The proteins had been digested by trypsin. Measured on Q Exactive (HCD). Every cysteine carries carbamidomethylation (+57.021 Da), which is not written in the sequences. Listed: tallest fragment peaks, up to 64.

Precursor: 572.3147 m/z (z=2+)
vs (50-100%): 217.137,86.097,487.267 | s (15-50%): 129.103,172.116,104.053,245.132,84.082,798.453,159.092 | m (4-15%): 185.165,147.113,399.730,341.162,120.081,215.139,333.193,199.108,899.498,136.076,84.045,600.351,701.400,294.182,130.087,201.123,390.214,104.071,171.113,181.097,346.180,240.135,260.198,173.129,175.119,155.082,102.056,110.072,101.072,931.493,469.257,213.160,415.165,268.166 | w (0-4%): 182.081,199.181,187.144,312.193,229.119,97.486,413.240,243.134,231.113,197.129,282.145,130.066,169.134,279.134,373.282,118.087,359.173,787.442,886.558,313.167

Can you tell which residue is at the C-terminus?
Lysine (K).

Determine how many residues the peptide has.
10 residues in total.

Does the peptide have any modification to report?
No, none.

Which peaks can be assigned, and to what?
m/z 147.113: y1
m/z 333.193: y2
m/z 390.214: y3
m/z 487.267: y4
m/z 600.351: y5
m/z 701.400: y6
m/z 798.453: y7
m/z 399.730: y7^2
m/z 899.498: y8
m/z 245.132: b2
m/z 346.180: b3
m/z 129.103: y1-H2O
m/z 130.087: y1-NH3
m/z 469.257: y4-H2O
m/z 217.137: a2
m/z 155.082: internal-PG
m/z 171.113: internal-TP-CO
m/z 181.097: internal-TP-H2O
m/z 187.144: internal-IT-CO
m/z 197.129: internal-IT-H2O
m/z 199.108: internal-TP
m/z 215.139: internal-IT
m/z 268.166: internal-LPG
m/z 294.182: internal-ITP-H2O
m/z 312.193: internal-ITP
m/z 341.162: internal-PGW
m/z 413.240: internal-ITPT
m/z 84.082: imm. K-NH3
m/z 86.097: imm. L/I
m/z 104.053: imm. M
m/z 159.092: imm. W

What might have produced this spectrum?
MITPTLPGWK
Confidence: near certain, 99%